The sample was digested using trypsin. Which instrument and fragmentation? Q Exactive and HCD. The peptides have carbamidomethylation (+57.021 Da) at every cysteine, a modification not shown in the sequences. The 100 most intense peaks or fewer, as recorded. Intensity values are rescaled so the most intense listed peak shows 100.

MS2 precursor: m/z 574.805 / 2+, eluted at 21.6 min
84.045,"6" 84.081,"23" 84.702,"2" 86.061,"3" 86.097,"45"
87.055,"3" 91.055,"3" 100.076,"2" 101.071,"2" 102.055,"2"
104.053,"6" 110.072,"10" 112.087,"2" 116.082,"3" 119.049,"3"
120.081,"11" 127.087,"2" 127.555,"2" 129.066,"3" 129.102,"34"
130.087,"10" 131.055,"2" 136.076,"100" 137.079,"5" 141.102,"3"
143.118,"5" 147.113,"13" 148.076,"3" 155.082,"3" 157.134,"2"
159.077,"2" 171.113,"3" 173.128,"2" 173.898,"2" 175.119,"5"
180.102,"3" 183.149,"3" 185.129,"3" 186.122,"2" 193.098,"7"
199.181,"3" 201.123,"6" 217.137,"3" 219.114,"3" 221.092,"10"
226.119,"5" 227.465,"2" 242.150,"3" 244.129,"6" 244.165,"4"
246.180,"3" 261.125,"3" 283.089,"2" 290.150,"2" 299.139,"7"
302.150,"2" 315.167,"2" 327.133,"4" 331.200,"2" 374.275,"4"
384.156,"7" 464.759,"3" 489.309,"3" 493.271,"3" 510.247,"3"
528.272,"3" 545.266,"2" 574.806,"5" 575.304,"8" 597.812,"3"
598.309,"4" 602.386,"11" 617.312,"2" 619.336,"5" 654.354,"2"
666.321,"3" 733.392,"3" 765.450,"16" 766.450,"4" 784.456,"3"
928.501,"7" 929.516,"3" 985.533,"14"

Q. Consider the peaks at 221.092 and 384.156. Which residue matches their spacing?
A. The match is tyrosine (Y): gap 163.064, residue mass 163.063.

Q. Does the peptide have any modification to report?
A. None to report.

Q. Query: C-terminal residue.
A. Lysine, written K.

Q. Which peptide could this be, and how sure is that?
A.
* YGYYLDKVK, confident

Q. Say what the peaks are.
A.
imm. K-NH3	84.081
imm. L/I	86.097
y1-H2O	129.102
y1-NH3	130.087
imm. Y	136.076
imm. Y 13C	137.079
y1	147.113
a2	193.098
b2	221.092
internal DK	244.129
y2	246.180
internal YY-CO	299.139
internal YY	327.133
y3	374.275
b3	384.156
y7²⁺	464.759
y4	489.309
y8²⁺	493.271
prec²⁺	574.806
y5	602.386
y6	765.450
y6 13C	766.450
y7	928.501
y8	985.533

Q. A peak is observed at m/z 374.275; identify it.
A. The m/z 374.275 peak is y3, meaning the last 3 residues (KVK), charge 1+.